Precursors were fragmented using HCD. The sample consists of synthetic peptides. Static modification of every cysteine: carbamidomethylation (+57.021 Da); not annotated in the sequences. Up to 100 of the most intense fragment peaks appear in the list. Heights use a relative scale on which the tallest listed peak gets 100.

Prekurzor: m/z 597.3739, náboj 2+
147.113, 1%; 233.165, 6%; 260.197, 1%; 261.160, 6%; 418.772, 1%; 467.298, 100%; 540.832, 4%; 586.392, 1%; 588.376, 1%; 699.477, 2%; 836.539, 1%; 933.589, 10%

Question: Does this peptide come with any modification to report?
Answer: Nope.

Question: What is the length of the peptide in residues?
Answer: Peptide length = 10 residues.

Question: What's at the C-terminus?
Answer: Lysine, symbol K.

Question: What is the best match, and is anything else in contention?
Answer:
  LFPHIQVVIK - 99%

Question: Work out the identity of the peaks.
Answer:
ion	m/z
y(1)	147.11
a(2)	233.17
y(2)	260.20
b(2)	261.16
y(7)(2+)	418.77
y(8)(2+)	467.30
y(9)(2+)	540.83
y(5)	586.39
y(6)	699.48
y(7)	836.54
y(8)	933.59

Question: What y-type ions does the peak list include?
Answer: y1, y2, y5, y6, y7, y8 and y9.

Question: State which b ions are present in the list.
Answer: b2.

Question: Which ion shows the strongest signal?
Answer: m/z 467.298, ion y(8)(2+), the last 8 residues (PHIQVVIK), charge 2+.